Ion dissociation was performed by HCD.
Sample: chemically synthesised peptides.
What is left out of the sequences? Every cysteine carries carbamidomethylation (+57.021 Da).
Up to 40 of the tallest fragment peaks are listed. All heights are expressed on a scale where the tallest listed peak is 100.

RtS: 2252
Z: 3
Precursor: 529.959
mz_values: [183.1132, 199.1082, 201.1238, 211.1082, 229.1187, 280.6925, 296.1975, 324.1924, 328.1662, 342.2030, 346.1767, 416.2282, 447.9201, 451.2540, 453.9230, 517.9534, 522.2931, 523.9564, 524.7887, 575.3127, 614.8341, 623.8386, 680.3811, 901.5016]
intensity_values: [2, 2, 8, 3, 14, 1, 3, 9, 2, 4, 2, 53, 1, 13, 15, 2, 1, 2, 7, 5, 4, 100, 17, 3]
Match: EVLPTFPEDAKLTK
Confidence: fairly high, 90%
Mods: none
Molecular formula: C73H118N16O23
Precursor neutral mass: 1586.855 Da
Residues whose order the peaks leave open: E1-V2, P7-D9, A10-K14
Peaks accounted for: 199.11 -> internal PT; 201.12 -> a2; 211.11 -> b2-H2O; 229.12 -> b2; 280.69 -> y5 2+; 324.19 -> b3-H2O; 328.17 -> internal PTF-H2O; 342.20 -> b3; 346.18 -> internal PTF; 416.23 -> y11 3+; 451.25 -> y8 2+; 453.92 -> y12 3+; 522.29 -> b5-H2O; 523.96 -> precursor-H2O 3+; 524.79 -> y9 2+; 575.31 -> y10 2+; 614.83 -> y11-H2O 2+; 623.84 -> y11 2+; 680.38 -> y12 2+; 901.50 -> y8